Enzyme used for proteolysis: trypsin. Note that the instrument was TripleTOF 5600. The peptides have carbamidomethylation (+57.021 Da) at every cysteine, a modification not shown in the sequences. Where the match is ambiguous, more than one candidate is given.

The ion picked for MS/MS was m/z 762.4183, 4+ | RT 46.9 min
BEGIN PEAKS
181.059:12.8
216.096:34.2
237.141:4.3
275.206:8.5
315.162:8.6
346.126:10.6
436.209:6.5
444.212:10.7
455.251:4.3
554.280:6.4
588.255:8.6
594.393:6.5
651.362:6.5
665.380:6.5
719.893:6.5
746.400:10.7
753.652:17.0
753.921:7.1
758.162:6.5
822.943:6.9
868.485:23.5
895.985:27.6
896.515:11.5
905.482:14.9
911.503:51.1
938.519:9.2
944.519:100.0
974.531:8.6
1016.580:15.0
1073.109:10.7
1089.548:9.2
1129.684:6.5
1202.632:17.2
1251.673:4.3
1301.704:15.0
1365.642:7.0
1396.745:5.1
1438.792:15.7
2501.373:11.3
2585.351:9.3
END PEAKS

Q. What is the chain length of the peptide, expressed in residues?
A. It has 27 residues.

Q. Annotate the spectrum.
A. 944.519 is y(25)^3+ | 911.503 is y(24)^3+ | 216.096 is b(2) | 895.985 is y(16)^2+ | 868.485 is y(23)^3+ | 1202.632 is y(10) | 1438.792 is y(12) | 1016.580 is y(18)^2+ | 1301.704 is y(11) | 444.212 is b(4) | 746.400 is b(14)-H2O^2+ | 1073.109 is y(19)^2+ | 346.126 is int TED | 1089.548 is y(9) | 315.162 is b(3) | 974.531 is y(8) | 275.206 is y(2) | 651.362 is y(11)^2+ | 719.893 is y(12)^2+ | 758.162 is parent-NH3^4+ | 1129.684 is y(20)^2+

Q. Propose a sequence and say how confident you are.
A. SQVETEDLILKPGVVHVIDIDRGEEKK, probability 99%